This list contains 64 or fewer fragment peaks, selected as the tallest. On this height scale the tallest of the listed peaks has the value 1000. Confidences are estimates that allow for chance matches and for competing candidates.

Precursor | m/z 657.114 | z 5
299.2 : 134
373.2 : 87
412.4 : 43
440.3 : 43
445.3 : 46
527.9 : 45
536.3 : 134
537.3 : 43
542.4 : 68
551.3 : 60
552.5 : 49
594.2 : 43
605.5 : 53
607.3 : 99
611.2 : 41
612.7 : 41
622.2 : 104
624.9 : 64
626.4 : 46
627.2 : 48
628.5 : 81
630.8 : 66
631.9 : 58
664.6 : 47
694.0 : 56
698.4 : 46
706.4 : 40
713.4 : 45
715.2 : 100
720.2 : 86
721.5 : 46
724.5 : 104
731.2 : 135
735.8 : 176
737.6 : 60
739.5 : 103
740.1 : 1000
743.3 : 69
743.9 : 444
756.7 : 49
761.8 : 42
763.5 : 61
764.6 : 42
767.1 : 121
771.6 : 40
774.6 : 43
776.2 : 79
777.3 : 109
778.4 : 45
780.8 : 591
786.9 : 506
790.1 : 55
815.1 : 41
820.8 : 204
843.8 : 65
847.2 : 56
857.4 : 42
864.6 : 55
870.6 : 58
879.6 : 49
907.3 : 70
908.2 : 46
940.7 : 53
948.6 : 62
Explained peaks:
mz,ion
551.3,y4
763.5,y6
864.6,y7
622.2,y10²⁺
786.9,y14²⁺
879.6,y16²⁺
724.5,y19³⁺
299.2,a2
Sequence: YYVHC(cam)TTEGYIHGENAGSC(cam)FATVLYLKK, probability 0.90
Formula: C148H217N37O44S2
Theoretical neutral mass: 3280.5322 Da
Share of listed intensity explained: 16%
Neutral mass: 3280.534 Da

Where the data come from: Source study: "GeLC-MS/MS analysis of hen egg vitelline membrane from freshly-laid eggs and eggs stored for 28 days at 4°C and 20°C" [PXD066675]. The sample was taken from Gallus gallus. Experimental condition: strain: Lohmann Tradition laying hens; material: egg vitelline membrane; time: 28 days storage; treatment: storage at 4 °C. The digesting enzyme was trypsin. Data acquired on LTQ Orbitrap Velos. Low-resolution MS/MS; allow 0.5 m/z on fragment masses.